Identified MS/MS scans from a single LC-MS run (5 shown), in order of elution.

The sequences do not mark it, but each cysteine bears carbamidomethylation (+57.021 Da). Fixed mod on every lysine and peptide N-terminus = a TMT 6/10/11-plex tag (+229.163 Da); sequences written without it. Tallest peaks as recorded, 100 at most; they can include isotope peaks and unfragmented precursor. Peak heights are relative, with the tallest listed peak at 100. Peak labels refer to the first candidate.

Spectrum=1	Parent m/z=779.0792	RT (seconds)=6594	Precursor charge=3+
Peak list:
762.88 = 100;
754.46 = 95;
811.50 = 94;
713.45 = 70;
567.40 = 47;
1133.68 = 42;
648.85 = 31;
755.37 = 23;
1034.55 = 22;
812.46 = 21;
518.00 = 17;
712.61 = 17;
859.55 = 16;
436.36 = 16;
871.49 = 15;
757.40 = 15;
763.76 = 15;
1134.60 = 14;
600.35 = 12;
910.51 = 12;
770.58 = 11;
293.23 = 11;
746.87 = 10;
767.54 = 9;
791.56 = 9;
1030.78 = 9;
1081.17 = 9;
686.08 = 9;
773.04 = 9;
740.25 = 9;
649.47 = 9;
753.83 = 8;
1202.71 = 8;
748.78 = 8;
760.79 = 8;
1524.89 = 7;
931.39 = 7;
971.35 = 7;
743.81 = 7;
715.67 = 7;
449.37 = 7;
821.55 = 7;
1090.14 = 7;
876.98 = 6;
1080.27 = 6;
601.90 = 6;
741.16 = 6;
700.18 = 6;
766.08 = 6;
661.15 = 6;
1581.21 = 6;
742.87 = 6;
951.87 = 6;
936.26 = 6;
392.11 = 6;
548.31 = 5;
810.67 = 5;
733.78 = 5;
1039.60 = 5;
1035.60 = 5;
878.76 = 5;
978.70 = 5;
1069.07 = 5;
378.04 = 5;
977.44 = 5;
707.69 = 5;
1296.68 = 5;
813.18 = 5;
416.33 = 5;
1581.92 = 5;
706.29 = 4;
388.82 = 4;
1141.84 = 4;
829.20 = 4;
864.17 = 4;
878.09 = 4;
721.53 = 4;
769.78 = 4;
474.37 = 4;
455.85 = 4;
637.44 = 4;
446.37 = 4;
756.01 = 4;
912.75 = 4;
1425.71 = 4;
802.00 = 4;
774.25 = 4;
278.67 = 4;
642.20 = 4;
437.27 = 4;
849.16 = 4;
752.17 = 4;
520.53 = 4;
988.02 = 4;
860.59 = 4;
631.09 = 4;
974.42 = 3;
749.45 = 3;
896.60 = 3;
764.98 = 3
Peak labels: 446.37: y4+ | 600.35: y6+ | 754.46: y8+ | 811.50: y9+ | 910.51: y10+ | 455.85: y10++ | 1039.60: y11+ | 520.53: y11++ | 1202.71: y12+ | 601.90: y12++ | 293.23: b4++ | 871.49: b7+ | 436.36: b7++ | 1034.55: b8+ | 518.00: b8++ | 1133.68: b9+ | 1296.68: b10+ | 648.85: b10++ | 1425.71: b11+ | 713.45: b11++ | 1524.89: b12+ | 762.88: b12++ | 1581.92: b13+ | 791.56: b13++ | 1030.78: b19++ | 1081.17: b20++ | 753.83: b12-H2O++ | 859.55: b15-H2O++ | 567.40: b4-H2O+ or b9++ | 773.04: precursor-H2O+++ | 755.37: y8+ isotope | 812.46: y9+ isotope | 1035.60: b8+ isotope | 1134.60: b9+ isotope
Top hit: AGNLTNAYVYEVGPGPGGITR
Confidence in the match: 98%
Mods: only the fixed ones | Chemical formula: C101[13C]4H164N27[15N]O32 | Calculated mass: 2334.2171 Da | Share of listed intensity explained: 66% | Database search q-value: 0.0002 | Neutral mass: 2334.216 Da | Stretches of unproven order: A1-L4, T5-A7, P14-G15, P16-G17, G18-I19

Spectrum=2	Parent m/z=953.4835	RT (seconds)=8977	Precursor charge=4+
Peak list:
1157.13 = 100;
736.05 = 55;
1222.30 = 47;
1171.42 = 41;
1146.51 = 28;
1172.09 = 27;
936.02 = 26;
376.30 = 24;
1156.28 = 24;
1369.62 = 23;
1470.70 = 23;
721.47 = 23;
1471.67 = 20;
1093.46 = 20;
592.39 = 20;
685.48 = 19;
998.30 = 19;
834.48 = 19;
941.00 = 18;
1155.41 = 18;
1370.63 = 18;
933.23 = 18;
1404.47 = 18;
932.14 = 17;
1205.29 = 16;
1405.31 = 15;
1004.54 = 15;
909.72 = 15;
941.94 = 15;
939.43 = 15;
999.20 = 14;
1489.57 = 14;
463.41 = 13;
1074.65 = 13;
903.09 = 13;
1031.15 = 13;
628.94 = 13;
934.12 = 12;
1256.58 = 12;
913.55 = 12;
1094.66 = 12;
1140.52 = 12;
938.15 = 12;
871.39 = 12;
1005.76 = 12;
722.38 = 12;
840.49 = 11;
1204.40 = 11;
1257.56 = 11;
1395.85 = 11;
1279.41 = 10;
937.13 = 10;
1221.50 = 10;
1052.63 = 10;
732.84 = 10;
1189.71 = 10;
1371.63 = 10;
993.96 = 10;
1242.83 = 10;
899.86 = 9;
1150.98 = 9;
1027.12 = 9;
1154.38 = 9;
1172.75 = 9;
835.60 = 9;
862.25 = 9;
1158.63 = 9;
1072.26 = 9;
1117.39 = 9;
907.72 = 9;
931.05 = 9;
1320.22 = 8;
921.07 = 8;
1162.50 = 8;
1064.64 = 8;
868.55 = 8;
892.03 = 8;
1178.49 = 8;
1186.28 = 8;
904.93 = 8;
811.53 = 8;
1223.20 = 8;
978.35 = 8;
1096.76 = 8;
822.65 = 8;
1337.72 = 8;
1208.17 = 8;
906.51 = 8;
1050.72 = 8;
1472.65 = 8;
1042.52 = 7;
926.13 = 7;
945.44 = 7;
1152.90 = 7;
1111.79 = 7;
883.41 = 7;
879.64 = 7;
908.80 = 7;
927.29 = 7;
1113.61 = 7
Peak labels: 376.30: y1+ | 463.41: y2+ | 592.39: y3+ | 721.47: y4+ | 834.48: y5+ | 1004.54: y7+ | 1171.42: y20++ | 978.35: b7+ | 1093.46: b8+ | 1256.58: b9+ | 1369.62: b10+ | 1470.70: b11+ | 736.05: b11++ | 1404.47: b24++ | 1113.61: y19-H2O++ | 1096.76: b17-H2O++ | 722.38: y4+ isotope | 835.60: y5+ isotope | 1257.56: b9+ isotope | 1370.63: b10+ isotope | 1471.67: b11+ isotope
Top hit: MNEDTGTDYITPWQLSQVVDGGGIGIIEESK
Confidence in the match: 90%
Mods: only the fixed ones | Chemical formula: C161[13C]8H266N38[15N]2O57S | Calculated mass: 3809.9075 Da | Share of listed intensity explained: 28% | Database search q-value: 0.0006 | Neutral mass: 3809.905 Da | Stretches of unproven order: M1-T7, P12-I24, G25-I26

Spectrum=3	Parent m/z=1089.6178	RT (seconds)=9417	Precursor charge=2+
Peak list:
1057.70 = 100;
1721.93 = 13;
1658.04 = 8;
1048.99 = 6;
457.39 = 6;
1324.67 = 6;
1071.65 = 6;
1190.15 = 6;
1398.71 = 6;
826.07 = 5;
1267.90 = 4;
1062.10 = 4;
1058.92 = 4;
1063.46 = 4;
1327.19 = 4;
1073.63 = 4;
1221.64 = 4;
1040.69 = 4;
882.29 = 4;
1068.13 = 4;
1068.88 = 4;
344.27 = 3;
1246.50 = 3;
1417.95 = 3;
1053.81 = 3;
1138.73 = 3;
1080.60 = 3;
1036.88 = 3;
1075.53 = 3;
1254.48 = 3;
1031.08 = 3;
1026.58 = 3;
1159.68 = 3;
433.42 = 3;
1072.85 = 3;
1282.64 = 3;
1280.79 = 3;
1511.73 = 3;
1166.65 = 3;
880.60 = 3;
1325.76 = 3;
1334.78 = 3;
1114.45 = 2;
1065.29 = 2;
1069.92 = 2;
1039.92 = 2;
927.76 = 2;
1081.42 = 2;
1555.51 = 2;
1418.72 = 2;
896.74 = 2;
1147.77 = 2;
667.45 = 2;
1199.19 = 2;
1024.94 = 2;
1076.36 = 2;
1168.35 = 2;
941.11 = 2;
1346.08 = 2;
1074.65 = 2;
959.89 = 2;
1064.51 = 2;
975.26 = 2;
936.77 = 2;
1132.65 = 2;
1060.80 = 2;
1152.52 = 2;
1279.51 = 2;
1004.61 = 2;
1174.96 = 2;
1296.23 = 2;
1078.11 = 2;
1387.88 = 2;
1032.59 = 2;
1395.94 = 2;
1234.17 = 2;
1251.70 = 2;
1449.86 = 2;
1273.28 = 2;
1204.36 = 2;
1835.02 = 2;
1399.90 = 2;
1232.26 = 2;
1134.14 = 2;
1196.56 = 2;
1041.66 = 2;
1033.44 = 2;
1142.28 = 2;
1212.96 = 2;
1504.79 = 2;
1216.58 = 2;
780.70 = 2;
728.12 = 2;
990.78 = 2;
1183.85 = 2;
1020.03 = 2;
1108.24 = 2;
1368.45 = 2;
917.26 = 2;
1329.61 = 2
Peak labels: 1138.73: y10+ | 1251.70: y11+ | 1398.71: y12+ | 1511.73: y13+ | 1721.93: y15+ | 1835.02: y16+ | 344.27: b1+ | 457.39: b2+ | 667.45: b4+ | 1040.69: b7+ | 1395.94: b10+ | 1080.60: precursor-H2O++ | 1041.66: b7+ isotope | 1399.90: y12+ isotope
Top hit: NIPLLFLQNITGFM[Oxidation]VGR
Confidence in the match: 90%
Mods: oxidation on M14 | Chemical formula: C98[13C]4H165N24[15N]O25S | Calculated mass: 2177.2234 Da | Share of listed intensity explained: 14% | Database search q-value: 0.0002 | Neutral mass: 2177.221 Da | Stretches of unproven order: P3-L4, Q8-I10, T11-R17

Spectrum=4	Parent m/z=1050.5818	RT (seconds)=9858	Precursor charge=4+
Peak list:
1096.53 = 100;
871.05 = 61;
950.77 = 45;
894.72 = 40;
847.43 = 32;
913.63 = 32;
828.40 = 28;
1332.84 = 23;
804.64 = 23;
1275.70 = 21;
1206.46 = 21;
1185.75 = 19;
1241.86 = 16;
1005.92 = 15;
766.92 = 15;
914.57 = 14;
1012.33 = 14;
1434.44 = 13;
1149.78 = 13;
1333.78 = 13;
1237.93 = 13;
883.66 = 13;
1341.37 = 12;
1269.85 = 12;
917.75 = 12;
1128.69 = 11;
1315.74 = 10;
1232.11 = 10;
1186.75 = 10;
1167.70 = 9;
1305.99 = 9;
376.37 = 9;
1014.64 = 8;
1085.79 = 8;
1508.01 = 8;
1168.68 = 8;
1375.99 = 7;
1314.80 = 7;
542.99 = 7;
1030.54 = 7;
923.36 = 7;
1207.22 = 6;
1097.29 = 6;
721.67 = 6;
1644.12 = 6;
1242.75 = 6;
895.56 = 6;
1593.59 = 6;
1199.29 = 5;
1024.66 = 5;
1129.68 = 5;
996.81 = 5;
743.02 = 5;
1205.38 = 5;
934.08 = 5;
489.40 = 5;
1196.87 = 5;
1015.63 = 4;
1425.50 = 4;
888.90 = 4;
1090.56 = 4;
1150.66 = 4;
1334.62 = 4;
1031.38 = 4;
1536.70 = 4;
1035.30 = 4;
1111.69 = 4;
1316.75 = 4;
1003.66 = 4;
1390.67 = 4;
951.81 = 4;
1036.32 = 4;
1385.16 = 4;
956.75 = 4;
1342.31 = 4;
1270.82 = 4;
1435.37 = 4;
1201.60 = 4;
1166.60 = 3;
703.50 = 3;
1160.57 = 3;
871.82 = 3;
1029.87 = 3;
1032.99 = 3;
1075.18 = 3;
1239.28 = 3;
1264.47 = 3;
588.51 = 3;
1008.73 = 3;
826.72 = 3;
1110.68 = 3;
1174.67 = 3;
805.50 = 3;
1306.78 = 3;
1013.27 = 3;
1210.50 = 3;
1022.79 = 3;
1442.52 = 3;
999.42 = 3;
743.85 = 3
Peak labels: 376.37: y1+ | 489.40: y2+ | 588.51: y3+ | 703.50: y4+ | 913.63: y6+ | 1014.64: y7+ | 1128.69: y8+ | 1185.75: y9+ | 1332.84: y10+ | 883.66: b12++ | 1012.33: b15++ | 1149.78: b18++ | 1206.46: b19++ | 1241.86: b20++ | 1305.99: b22++ | 1341.37: b23++ | 1434.44: b25++ | 1508.01: b26++ | 1593.59: b28++ | 1110.68: y8-H2O+ | 1111.69: y8-NH3+ | 1314.80: y10-H2O+ | 1315.74: y10-NH3+ | 914.57: y6+ isotope | 1129.68: y8+ isotope | 1186.75: y9+ isotope | 1316.75: y10-NH3+ isotope | 1333.78: y10+ isotope
Top hit: GDNPNKPM[Oxidation]NPLITGVFGAIAGAASVFGNTPLDVIK
Confidence in the match: 98%
Mods: oxidation on M8 | Chemical formula: C181[13C]12H311N44[15N]3O54S | Calculated mass: 4198.3069 Da | Share of listed intensity explained: 31% | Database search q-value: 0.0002 | Neutral mass: 4198.298 Da | Stretches of unproven order: G1-I12, T13-V15, F16-A18, G21-A22, S24-V25, P30-L31

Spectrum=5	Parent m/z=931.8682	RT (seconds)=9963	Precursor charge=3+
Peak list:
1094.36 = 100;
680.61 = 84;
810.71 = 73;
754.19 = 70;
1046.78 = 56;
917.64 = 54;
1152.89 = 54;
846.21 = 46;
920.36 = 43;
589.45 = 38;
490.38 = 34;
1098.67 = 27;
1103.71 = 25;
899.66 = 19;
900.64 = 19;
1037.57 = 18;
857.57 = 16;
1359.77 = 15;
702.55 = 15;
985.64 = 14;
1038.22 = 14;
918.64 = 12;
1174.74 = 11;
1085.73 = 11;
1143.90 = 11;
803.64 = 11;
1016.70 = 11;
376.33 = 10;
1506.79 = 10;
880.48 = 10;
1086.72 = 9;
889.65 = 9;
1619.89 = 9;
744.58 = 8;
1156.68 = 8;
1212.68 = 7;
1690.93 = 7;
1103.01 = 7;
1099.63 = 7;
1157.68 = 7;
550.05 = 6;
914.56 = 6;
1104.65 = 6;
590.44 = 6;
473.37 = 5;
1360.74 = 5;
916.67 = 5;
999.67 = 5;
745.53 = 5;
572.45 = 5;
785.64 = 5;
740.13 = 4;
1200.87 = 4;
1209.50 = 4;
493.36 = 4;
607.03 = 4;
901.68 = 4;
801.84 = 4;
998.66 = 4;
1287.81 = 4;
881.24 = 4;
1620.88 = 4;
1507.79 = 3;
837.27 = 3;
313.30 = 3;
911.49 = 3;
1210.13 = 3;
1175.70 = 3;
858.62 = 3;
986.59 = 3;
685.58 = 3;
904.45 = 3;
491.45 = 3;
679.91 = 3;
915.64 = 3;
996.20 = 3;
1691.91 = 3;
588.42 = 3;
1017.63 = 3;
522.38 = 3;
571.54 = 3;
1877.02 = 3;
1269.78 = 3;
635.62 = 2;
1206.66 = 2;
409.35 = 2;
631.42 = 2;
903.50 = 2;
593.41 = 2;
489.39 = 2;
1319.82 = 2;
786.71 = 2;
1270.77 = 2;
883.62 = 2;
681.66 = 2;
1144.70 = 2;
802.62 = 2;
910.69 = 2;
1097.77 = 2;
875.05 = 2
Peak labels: 376.33: y1+ | 490.38: y2+ | 589.45: y3+ | 702.55: y4+ | 803.64: y5+ | 917.64: y6+ | 1016.70: y7+ | 1103.71: y8+ | 1174.74: y9+ | 1287.81: y10+ | 631.42: b4+ | 744.58: b5+ | 857.57: b6+ | 914.56: b7+ | 985.64: b8+ | 1098.67: b9+ | 1212.68: b10+ | 1359.77: b11+ | 680.61: b11++ | 1506.79: b12+ | 754.19: b12++ | 1619.89: b13+ | 810.71: b13++ | 1690.93: b14+ | 846.21: b14++ | 889.65: b15++ | 1877.02: b16+ | 996.20: b17++ | 1046.78: b18++ | 1152.89: b20++ | 473.37: y2-NH3+ | 572.45: y3-NH3+ | 685.58: y4-NH3+ | 785.64: y5-H2O+ | 899.66: y6-H2O+ | 998.66: y7-H2O+ | 999.67: y7-NH3+ | 1085.73: y8-H2O+ | 1156.68: y9-H2O+ | 1269.78: y10-H2O+ | 880.48: b15-H2O++ | 1037.57: b18-H2O++ | 1094.36: b19-H2O++ | 1143.90: b20-H2O++ | 491.45: y2+ isotope | 590.44: y3+ isotope | 745.53: b5+ isotope | 786.71: y5-H2O+ isotope | 858.62: b6+ isotope | 915.64: b7+ isotope | 918.64: y6+ isotope | 986.59: b8+ isotope | 1017.63: y7+ isotope | 1099.63: b9+ isotope | 1104.65: y8+ isotope | 1175.70: y9+ isotope | 1360.74: b11+ isotope | 1507.79: b12+ isotope | 1620.88: b13+ isotope | 1691.91: b14+ isotope
Top hit: NGETLLGAINFFIASVNTLVNK
Confidence in the match: 99%
Mods: only the fixed ones | Chemical formula: C122[13C]8H211N29[15N]2O36 | Calculated mass: 2792.5842 Da | Share of listed intensity explained: 83% | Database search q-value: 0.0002 | Neutral mass: 2792.583 Da | Stretches of unproven order: N1-T4

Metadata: Origin (species): Homo sapiens. Digestion: trypsin. Acquisition: CID on Orbitrap Fusion Lumos. Fragments were measured at unit resolution, so match them within 0.5 m/z.